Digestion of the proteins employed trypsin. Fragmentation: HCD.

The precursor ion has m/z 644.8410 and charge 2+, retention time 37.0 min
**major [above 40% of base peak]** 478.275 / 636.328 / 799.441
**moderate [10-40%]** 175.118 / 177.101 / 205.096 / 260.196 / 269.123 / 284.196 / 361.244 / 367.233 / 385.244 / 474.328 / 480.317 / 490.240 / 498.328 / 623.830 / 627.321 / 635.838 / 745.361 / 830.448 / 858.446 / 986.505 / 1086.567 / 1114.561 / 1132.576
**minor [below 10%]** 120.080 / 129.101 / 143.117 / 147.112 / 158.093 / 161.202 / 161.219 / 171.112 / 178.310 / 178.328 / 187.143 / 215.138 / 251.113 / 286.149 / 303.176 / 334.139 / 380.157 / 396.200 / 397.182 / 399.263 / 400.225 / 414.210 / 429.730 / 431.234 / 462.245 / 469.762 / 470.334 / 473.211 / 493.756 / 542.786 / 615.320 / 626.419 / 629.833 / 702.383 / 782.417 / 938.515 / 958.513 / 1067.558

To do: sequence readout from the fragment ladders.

For precursor m/z 644.8410 and charge 2+: neutral mass 1287.667 Da.

The y-ion series, read from the C-terminus, with a start of 19.018 (water plus a proton):
y1 175.118: +156.100 = R
y2 303.176: +128.058 = Q
y3 431.234: +128.058 = Q
y ion 702.383: +271.149 = a stretch that the mass alone does not identify
y ion 799.441: +97.058 = P
Going from the last y ion to the whole peptide (MH+): 489.23 = a stretch that the mass alone does not identify

b fragments, read from the N-terminus, starting with one proton (1.007):
b2 205.096: +204.089 = a gap, perhaps F + G
b3 334.139: +129.043 = E
b4 490.240: +156.101 = R
b ion 745.361: +255.121 = a stretch that the mass alone does not identify
b ion 858.446: +113.085 = L/I
b ion 986.505: +128.059 = Q
b ion 1114.561: +128.056 = Q
What remains between the final b ion and the whole peptide (MH+, less water)? 156.10 = R

Between the cleavages of b 745.361 and y 702.383, by the precursor mass: 158.06 = a gap, perhaps A + S, or G + T

From these steps alone: <gap 204.089>ERP<gap 158.06>LQQR. Read L as L or I.

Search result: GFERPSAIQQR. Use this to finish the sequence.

GF weighs 204.090, for the gap of 204.089.
SA weighs 158.069, for the gap of 158.06.
Its calculated mass is 1287.668 Da, and the precursor gives 1287.667.

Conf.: very high
Ions assigned: y7 = 799.441; p-17^2 = 636.328; y8^2 = 478.275; b8 = 858.446; b4 = 490.240; y1 = 175.118; b10 = 1114.561; b9 = 986.505; a2 = 177.101; p-18^2 = 635.838; a10 = 1086.567; a8 = 830.448; b7 = 745.361; b2 = 205.096; y8-17 = 938.515; y9-17 = 1067.558; y7^2 = 400.225; y8-17^2 = 469.762; y2-17 = 286.149; y7-17 = 782.417; b4-17 = 473.211; a4 = 462.245; b9^2 = 493.756; y6 = 702.383; y3 = 431.234; a9 = 958.513; y3-17 = 414.210; y1-17 = 158.093; imm F = 120.080; y2 = 303.176; b3 = 334.139; b8^2 = 429.730